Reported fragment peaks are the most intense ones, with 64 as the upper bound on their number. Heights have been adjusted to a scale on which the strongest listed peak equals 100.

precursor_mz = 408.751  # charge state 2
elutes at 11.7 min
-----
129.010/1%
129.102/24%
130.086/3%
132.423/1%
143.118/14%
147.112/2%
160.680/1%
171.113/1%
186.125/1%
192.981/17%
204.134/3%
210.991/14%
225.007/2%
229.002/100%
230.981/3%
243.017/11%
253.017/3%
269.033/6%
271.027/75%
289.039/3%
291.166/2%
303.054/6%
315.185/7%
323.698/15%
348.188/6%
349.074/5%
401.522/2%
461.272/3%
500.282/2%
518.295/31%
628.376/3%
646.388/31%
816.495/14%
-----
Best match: AVKGIGSGK (0.98)
Calculated monoisotopic mass: 815.4865 Da
Bond coverage: 7 of 8
Protein match: Legumain (LGMN, Q99538)
Order not fixed by the main ion series: A1-V2
Interpreted peaks: 129.102 is y1-H2O | 130.086 is y1-NH3 | 143.118 is a2 | 147.112 is y1 | 171.113 is b2 | 186.125 is y2-H2O | 204.134 is y2 | 291.166 is y3 | 315.185 is y7-NH3++ | 323.698 is y7++ | 348.188 is y4 | 461.272 is y5 | 500.282 is y6-H2O | 518.295 is y6 | 628.376 is y7-H2O | 646.388 is y7 | 816.495 is parent

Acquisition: Sample origin: Homo sapiens. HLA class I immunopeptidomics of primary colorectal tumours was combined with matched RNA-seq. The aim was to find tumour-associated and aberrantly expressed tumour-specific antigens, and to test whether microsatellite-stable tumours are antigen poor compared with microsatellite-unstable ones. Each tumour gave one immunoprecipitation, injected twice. The sample: material: primary tumor tissue (sigmoid colon); clinical group: colon adenocarcinoma; extract: HLA class I peptides (W6/32 immunoprecipitation). Protease digestion: not performed. Tandem mass spectra were obtained on Orbitrap Ascend.